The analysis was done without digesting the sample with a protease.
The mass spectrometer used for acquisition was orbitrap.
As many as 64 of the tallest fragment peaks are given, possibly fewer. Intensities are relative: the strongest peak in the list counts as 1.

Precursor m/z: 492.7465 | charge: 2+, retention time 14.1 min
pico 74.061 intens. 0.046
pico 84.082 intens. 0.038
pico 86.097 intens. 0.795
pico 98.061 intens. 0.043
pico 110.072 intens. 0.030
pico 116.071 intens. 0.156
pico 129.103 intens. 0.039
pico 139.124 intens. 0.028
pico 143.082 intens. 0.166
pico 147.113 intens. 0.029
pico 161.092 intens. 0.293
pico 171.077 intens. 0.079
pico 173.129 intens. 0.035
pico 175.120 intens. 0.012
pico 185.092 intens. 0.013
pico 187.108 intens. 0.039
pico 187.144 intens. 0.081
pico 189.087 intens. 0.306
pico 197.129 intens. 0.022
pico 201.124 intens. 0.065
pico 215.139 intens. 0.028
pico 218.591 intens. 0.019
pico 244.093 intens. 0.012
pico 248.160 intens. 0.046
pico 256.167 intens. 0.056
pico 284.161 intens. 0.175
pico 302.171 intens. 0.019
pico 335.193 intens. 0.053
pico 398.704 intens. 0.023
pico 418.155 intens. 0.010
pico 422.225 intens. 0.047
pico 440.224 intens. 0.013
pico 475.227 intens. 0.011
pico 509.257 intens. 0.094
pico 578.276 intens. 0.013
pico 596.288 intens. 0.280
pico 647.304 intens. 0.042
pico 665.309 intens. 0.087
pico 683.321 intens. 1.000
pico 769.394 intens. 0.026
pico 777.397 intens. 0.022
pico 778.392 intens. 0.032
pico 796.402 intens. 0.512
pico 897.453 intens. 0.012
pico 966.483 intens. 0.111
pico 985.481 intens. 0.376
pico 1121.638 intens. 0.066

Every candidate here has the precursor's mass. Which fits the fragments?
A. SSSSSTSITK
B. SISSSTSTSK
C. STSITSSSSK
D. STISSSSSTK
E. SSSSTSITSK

D fits best. b and y ions that find a matching peak: 3 for A, 5 for B, 6 for C, 12 for D and 3 for E.

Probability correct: 99%
Fragment ions:
74.061	imm. T
84.082	imm. K-NH3
86.097	imm. L/I
129.103	y1-H2O
147.113	y1
161.092	a2
171.077	b2-H2O
173.129	int. IS-CO
187.144	int. TI-CO
189.087	b2
197.129	int. TI-H2O
201.124	int. IS
215.139	int. TI
248.160	y2
284.161	b3-H2O
302.171	b3
335.193	y3
398.704	y8++
422.225	y4
440.224	y9-H2O++
509.257	y5
578.276	y6-H2O
596.288	y6
665.309	y7-H2O
683.321	y7
778.392	y8-H2O
796.402	y8
897.453	y9